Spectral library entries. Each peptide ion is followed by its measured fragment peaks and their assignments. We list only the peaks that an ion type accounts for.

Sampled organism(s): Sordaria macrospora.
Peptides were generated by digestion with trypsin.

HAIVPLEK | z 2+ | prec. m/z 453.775
70.066 44 imm P
72.081 15 imm V
84.045 11 imm E-H2O
84.081 29 imm K-NH3
86.097 24 imm L/I
101.108 2 imm K
102.055 24 imm E
110.072 100 imm H
129.102 46 y1-H2O+
130.086 28 y1-NH3+
147.113 43 y1+
183.149 4 internal-PL-CO
185.128 5 internal-AI
197.129 2 internal-VP
209.103 69 b2+
211.143 7 internal-PL
258.145 30 y2-H2O+
259.658 13 b5++
276.155 19 y2+
284.196 1 internal-AIV
304.176 17 b3-H2O+
310.212 1 internal-IVP
322.187 27 b3+
340.186 18 internal-PLE
389.239 5 y3+
393.260 7 a4+
403.246 2 b4-H2O+
421.255 74 b4+
439.257 1 internal-VPLE
444.769 5 p-H2O++
468.282 6 y4-H2O+
486.291 79 y4+
518.308 6 b5+
585.360 12 y5+
603.397 3 a6+
613.378 1 b6-H2O+
631.393 14 b6+
698.443 16 y6+
760.433 6 b7+
Confidence in the match: confident

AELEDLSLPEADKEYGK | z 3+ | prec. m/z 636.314
136.075 1 imm Y
147.113 2 y1+
173.092 24 a2+
173.128 6 internal-LS-CO
183.113 1 internal-LS-H2O
187.108 1 y2-NH3+
199.107 2 internal-PE-CO
201.087 28 b2+
201.122 6 internal-LS
204.133 3 y2+
215.139 9 internal-EL-CO
227.066 1 internal-ED-H2O
227.102 3 internal-PE
229.118 3 internal-DL
243.133 7 internal-EL
245.077 4 internal-ED
298.139 9 internal-PEA
314.170 3 b3+
316.149 4 internal-DLS
340.150 2 internal-LED-H2O
358.161 12 internal-LED
367.196 3 y3+
411.221 2 internal-LPEA
413.166 3 internal-PEAD
445.192 2 internal-EDLS
496.237 2 y4+
541.262 5 internal-PEADK
624.335 6 y5+
670.302 4 internal-PEADKE
675.350 1 y12++
739.361 4 y6+
810.400 9 y7+
939.434 5 y8+
1018.478 3 y9-H2O+
1036.497 100 y9+
1149.566 7 y10+
1236.593 4 y11+
Confidence in the match: confident

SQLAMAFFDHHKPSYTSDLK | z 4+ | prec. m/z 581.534
199.071 16 b2-NH3+
216.097 100 b2+
260.196 56 y2+
274.121 12 internal-AMA
316.167 5 internal-LAM
329.181 12 b3+
403.219 6 internal-HHK
462.249 6 y4+
563.292 8 y5+
651.258 8 internal-PSYTSD
707.345 17 b12++
732.329 5 b7-NH3+
813.384 16 y7+
861.410 7 y14++
861.907 12 y14++ 13C
888.425 6 y15-NH3++
892.436 11 y8-H2O+
896.936 5 y15++
910.449 82 y8+
1038.529 23 y9+
1175.590 13 y10+
1312.654 16 y11+
1574.746 13 y13+
Confidence in the match: confident

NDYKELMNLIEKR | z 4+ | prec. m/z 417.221
136.075 33 imm Y
143.597 1 y2-NH3++
175.119 24 y1+
200.139 20 internal-NL-CO
202.082 4 a2+
207.626 2 y3-H2O++
213.050 3 b2-NH3+
215.139 6 internal-EL-CO
228.134 9 internal-NL
230.077 5 b2+
240.133 4 internal-KE-H2O
243.133 6 internal-EL
246.091 18 internal-MN
258.144 2 internal-KE
286.187 2 y2-NH3+
292.165 2 internal-YK
303.213 43 y2+
341.216 3 internal-NLI
359.174 10 internal-LMN
371.228 3 internal-KEL
414.245 6 y3-H2O+
415.231 4 y3-NH3+
421.208 1 internal-YKE
425.246 5 y10+++
432.256 69 y3+
443.745 7 y7-NH3++
479.603 4 y11+++
504.206 1 b4-NH3+
528.311 2 y4-NH3+
545.340 100 y4+
633.257 6 b5-NH3+
637.366 10 y10++
650.282 2 b5+
658.424 57 y5+
746.334 1 b6-NH3+
755.441 22 y6-NH3+
772.467 92 y6+
877.379 1 b7-NH3+
886.472 3 y7-NH3+
894.401 3 b7+
903.504 89 y7+
1127.624 13 y9-H2O+
Confidence in the match: confident